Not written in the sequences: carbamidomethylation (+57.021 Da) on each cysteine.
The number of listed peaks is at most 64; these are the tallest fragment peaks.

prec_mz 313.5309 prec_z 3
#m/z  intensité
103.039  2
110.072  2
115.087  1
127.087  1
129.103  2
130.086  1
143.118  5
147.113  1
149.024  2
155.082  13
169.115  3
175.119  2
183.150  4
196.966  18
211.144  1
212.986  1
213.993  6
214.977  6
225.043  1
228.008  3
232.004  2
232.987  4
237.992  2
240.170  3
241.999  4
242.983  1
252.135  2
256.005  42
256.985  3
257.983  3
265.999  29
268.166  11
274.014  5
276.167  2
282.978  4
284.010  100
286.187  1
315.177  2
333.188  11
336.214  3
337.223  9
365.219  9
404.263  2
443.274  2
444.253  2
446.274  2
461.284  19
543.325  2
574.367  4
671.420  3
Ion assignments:
a2: 127.087
y1-H2O: 129.103
y1-NH3: 130.086
y1: 147.113
b2: 155.082
a3: 240.170
b3: 268.166
y2-NH3: 286.187
int. GTR: 315.177
y6++: 336.214
a4: 337.223
b4: 365.219
y3: 404.263
y4-H2O: 443.274
y4-NH3: 444.253
y4: 461.284
y5: 574.367
y6: 671.420
Assignment: PGIPIGTRK, high
Mods: none
Molecular formula: C42H75N13O11
Mass error: -0.0 ppm
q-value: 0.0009
Observed mass: 937.571 Da
Termini: one end was not made by the enzyme
Residues whose order the peaks leave open: P1-G2, T7-R8

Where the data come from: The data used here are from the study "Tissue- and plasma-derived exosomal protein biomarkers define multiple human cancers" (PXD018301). Species listed for the study: Homo sapiens and Mus musculus. The study profiles the proteome of exosomes and exomeres from cancer cell lines, tissue explants, plasma and other bodily fluids to find pan-exosome markers and cancer-specific exosomal protein biomarkers. Recorded for this sample: material: exosomes from cell culture supernatant; extract: sequential ultracentrifugation, tryptic digest. Enzymatic digestion was performed using trypsin. Fragmentation by HCD.